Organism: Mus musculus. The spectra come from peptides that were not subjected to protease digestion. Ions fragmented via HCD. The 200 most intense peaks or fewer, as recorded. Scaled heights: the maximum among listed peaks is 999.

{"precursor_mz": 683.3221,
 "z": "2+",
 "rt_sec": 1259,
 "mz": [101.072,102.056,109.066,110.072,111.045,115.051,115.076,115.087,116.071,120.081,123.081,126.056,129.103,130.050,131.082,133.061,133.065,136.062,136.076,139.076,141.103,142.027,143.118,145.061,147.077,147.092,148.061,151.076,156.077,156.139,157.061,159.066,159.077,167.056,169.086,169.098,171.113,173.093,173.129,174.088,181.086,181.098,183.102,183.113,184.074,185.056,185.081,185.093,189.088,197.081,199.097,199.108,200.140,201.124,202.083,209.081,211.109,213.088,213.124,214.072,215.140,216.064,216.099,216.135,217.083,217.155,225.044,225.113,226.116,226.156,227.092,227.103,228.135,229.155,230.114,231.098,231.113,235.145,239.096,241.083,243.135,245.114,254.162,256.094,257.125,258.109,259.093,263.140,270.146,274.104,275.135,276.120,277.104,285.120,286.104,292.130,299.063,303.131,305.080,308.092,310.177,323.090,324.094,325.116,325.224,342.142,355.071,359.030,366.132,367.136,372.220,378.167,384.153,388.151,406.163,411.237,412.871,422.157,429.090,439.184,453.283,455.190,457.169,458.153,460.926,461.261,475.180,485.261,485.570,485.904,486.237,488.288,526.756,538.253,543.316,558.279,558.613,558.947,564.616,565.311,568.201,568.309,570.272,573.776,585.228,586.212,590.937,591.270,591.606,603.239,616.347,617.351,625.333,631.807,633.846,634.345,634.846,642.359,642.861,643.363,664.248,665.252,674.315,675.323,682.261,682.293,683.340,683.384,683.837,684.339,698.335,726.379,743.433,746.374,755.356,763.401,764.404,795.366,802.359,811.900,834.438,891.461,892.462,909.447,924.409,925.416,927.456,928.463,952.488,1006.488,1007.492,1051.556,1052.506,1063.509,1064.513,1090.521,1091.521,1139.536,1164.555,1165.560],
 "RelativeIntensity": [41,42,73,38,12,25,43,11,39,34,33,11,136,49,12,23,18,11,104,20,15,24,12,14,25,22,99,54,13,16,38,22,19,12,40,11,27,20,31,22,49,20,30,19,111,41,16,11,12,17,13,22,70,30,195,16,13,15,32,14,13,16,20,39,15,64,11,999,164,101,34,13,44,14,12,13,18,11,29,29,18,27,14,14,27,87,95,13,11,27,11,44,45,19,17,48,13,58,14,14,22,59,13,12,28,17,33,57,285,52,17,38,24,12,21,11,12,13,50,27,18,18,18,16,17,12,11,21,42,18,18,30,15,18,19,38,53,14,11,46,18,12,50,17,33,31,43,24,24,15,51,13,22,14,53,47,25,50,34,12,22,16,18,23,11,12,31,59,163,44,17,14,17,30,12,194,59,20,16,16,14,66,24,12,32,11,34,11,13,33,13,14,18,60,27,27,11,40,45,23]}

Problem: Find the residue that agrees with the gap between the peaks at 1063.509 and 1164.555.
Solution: Gap: 101.046 | Match: threonine (T) | Residue mass: 101.048

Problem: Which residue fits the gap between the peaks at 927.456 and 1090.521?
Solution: Here the gap is 163.065, a match for tyrosine (Y) with its residue mass of 163.063.

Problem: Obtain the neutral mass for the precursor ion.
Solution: The neutral mass is 1364.630 Da, from (m/z − 1.00728) × 2.

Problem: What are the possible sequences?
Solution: SNTGDGAPKVYQE (99%)

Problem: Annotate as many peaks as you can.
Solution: 148.061 y1+ | 276.120 y2+ | 439.184 y3+ | 538.253 y4+ | 763.401 y6+ | 834.438 y7+ | 891.461 y8+ | 1006.488 y9+ | 1063.509 y10+ | 1164.555 y11+ | 202.083 b2+ | 303.131 b3+ | 475.180 b5+ | 603.239 b7+ | 927.456 b10+ | 1090.521 b11+ | 130.050 y1-H2O+ | 258.109 y2-H2O+ | 259.093 y2-NH3+ | 422.157 y3-NH3+ | 746.374 y6-NH3+ | 573.776 y11-H2O++ | 184.074 b2-H2O+ | 185.056 b2-NH3+ | 285.120 b3-H2O+ | 286.104 b3-NH3+ | 342.142 b4-H2O+ | 457.169 b5-H2O+ | 458.153 b5-NH3+ | 585.228 b7-H2O+ | 586.212 b7-NH3+ | 909.447 b10-H2O+ | 174.088 a2+ | 275.135 a3+ | 674.315 p-H2O++ | 256.094 internal-TGD-H2O | 274.104 internal-TGD | 325.224 internal-PKV | 488.288 internal-PKVY | 616.347 internal-PKVYQ | 101.072 imm. Q | 102.056 imm. E | 136.076 imm. Y | 617.351 internal-PKVYQ M+1 | 764.404 y6+ M+1 | 892.462 y8+ M+1 | 928.463 b10+ M+1 | 1007.492 y9+ M+1 | 1064.513 y10+ M+1 | 1091.521 b11+ M+1 | 1165.560 y11+ M+1

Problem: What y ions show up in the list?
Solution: y1, y2, y3, y4, y6, y7, y8, y9, y10 and y11.

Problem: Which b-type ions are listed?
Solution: b2, b3, b5, b7, b10 and b11.

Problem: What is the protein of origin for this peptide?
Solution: Myeloid leukemia factor 2 (Mlf2, Q99KX1), residues 110 to 122.

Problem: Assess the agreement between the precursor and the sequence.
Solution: The theoretical m/z is 683.3177, which gives an error of +6.5 ppm.